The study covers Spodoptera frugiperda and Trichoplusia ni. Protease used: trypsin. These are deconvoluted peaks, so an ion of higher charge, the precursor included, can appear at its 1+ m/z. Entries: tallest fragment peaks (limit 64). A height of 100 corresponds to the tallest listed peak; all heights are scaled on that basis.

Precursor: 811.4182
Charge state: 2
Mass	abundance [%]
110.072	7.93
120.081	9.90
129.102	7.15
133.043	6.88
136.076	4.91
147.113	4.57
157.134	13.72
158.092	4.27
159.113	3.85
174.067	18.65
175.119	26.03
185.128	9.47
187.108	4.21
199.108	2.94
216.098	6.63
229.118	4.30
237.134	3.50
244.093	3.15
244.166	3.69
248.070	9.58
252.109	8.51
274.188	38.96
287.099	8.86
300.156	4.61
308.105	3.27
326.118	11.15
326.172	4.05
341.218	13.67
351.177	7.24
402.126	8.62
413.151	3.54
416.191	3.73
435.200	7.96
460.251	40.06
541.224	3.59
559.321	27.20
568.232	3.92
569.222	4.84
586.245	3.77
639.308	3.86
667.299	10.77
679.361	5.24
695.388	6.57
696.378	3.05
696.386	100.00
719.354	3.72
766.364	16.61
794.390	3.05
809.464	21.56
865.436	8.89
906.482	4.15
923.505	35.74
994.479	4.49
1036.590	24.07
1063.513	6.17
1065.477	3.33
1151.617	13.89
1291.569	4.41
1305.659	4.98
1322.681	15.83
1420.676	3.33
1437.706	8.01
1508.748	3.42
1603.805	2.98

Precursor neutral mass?
By the relation M = (m/z − 1.00728) × 2, M is 1620.822 Da.

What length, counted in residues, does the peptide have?
The peptide has 15 residues.

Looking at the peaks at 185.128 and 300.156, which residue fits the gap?
Gap of 115.028 observed, consistent with residue mass 115.027 for aspartate (D).

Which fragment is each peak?
ion	m/z
y1+	175.12
y2+	274.19
y4+	460.25
y5+	559.32
y6+	696.38
y7+	809.46
y8+	923.51
y9+	1036.59
y10+	1151.62
y12+	1322.68
y13+	1437.71
y13++	719.35
y14+	1508.75
b2+	185.13
b3+	300.16
b6+	586.25
b10+	1063.51
y1-NH3+	158.09
y8-NH3+	906.48
y12-NH3+	1305.66
y13-NH3+	1420.68
b6-H2O+	568.23
b6-NH3+	569.22
a2+	157.13
internal DL	229.12
internal HV	237.13
internal ADG	244.09
internal DGN	287.10
internal LNL	341.22
internal DGND	402.13
immonium H	110.07

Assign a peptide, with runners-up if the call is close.
LADGNDLNLHVGEVR [99%]